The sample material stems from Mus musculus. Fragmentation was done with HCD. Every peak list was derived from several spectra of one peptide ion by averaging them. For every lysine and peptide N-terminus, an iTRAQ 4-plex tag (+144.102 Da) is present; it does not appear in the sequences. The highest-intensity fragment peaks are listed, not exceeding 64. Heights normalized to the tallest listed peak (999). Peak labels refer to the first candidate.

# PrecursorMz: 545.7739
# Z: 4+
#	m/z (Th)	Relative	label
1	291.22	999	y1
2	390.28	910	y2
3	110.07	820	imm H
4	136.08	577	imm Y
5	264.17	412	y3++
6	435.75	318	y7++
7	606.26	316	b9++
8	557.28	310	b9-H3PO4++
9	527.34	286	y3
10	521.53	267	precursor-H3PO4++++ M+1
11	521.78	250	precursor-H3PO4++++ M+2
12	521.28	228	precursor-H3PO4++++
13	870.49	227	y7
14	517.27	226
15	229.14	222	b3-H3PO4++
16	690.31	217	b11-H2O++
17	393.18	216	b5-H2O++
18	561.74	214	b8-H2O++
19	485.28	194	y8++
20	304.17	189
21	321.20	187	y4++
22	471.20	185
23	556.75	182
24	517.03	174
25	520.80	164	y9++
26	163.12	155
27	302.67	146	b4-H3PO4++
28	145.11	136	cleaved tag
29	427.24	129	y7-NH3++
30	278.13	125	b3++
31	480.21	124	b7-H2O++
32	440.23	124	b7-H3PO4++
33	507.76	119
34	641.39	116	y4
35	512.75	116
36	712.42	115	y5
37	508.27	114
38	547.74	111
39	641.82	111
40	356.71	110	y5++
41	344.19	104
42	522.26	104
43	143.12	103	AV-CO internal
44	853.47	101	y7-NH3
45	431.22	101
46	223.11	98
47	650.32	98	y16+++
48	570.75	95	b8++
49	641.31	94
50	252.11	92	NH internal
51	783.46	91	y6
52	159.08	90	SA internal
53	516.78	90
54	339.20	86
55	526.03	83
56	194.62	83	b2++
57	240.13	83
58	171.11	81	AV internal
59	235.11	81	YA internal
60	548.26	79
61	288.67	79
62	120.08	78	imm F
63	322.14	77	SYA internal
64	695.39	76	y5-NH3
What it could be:
- SRS[Phospho]FTSSYAVSAANHVK, 80%
- S[Phospho]RSFTSSYAVSAANHVK, 15%